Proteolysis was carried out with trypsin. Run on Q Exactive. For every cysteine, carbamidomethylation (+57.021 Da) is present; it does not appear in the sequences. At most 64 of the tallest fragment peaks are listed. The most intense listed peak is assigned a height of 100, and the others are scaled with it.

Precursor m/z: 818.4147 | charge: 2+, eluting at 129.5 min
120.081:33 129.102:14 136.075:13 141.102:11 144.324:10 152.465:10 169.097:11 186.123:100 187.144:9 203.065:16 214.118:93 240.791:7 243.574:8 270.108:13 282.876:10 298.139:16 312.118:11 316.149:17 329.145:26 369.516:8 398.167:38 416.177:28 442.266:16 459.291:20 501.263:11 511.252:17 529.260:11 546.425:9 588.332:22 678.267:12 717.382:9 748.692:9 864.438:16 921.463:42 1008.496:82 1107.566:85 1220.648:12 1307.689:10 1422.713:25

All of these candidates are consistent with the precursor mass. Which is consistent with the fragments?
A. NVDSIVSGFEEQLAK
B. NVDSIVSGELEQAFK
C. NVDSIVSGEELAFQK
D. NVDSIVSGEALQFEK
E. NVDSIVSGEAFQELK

Selected: A, NVDSIVSGFEEQLAK. Matched b and y fragment ions: 14 for A, 11 for B, 11 for C, 11 for D and 11 for E.

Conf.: very strong
Fragment assignments: 120.081: imm. F | 129.102: y1-H2O | 186.123: a2 | 203.065: internal DS | 214.118: b2 | 298.139: internal DSI-H2O | 312.118: b3-NH3 | 316.149: internal DSI | 329.145: b3 | 398.167: b4-H2O | 416.177: b4 | 442.266: y4-NH3 | 459.291: y4 | 501.263: a5 | 511.252: b5-H2O | 529.260: b5 | 588.332: y5 | 717.382: y6 | 864.438: y7 | 921.463: y8 | 1008.496: y9 | 1107.566: y10 | 1220.648: y11 | 1307.689: y12 | 1422.713: y13